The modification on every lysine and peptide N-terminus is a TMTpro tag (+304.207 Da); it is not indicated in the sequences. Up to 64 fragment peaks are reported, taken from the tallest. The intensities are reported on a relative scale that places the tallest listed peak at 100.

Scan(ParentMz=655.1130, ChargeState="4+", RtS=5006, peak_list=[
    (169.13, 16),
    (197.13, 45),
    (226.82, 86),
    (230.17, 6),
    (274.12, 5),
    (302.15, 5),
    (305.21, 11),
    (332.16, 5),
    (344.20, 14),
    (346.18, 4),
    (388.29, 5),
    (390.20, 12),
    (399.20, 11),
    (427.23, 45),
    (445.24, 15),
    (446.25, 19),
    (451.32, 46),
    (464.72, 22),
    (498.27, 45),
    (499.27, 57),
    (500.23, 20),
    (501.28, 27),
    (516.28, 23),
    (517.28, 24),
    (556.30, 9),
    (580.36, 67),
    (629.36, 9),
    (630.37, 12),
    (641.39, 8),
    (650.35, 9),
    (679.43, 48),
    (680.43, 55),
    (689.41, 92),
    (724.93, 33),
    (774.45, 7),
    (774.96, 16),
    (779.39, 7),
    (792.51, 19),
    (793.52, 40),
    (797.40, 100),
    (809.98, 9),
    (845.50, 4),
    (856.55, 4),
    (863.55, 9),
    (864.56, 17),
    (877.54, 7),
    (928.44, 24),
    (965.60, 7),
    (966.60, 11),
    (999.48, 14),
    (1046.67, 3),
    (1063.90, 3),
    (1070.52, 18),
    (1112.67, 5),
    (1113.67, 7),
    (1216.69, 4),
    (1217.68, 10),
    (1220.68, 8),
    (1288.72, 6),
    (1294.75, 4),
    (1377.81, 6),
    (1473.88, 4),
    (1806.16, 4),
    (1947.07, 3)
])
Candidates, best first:
1. FESEMAAVAPSFLKPGTAR | strong
PTMs: only the fixed ones; Molecular formula: C106[13C]14H191N25[15N]4O33S; Theoretical neutral mass: 2616.4231 Da; Share of listed intensity explained: 30%; Taxon: Bdellovibrio bacteriovorus; Precursor neutral mass: 2616.423 Da
Fragment assignments: 501.28 = y5 | 1046.67 = y7 | 1377.81 = y10 | 689.41 = y10 2+ | 724.93 = y11 2+ | 809.98 = y13 2+ | 845.50 = y14 2+ | 797.40 = b4 | 928.44 = b5 | 999.48 = b6 | 1070.52 = b7 | 650.35 = b3-H2O | 779.39 = b4-H2O | 274.12 = internal MAA | 332.16 = internal PSF | 445.24 = internal PSFL | 877.54 = internal PSFLK | 305.21 = tag ion

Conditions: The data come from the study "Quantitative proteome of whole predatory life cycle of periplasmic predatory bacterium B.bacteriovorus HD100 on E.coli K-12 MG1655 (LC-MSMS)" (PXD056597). The sample analysed here came from Bdellovibrio bacteriovorus HD100. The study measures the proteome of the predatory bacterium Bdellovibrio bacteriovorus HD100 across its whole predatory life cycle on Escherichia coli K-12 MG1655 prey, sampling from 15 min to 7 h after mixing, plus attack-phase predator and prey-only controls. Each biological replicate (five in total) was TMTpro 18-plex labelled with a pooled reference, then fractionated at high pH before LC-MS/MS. Digest: trypsin. The measurements were made on Orbitrap Fusion Lumos.